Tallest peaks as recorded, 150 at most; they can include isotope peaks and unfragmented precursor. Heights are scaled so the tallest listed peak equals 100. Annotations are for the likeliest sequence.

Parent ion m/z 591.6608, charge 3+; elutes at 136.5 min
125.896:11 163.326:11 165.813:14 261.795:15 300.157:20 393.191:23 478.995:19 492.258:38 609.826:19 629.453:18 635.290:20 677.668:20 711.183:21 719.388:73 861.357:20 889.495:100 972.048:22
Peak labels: y3 +MSR = 393.191; y4 +V = 492.258; y6 +NL = 719.388; y8 +GL = 889.495; ADL internal = 300.157
Possible identities:
#1 ASVDVADLIGLNLVMSR [good]
Modifications: none; Intensity explained: 55%; Source protein: BOS complex subunit TMEM147 (Tmem147, Q9CQG6); Species: Mus musculus

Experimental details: The material is from Mus musculus. Sample details: strain: 4T1; tumor type: breast cancer; extract: membrane-enriched fraction. Proteins were digested with trypsin. Acquired on Q Exactive with HCD.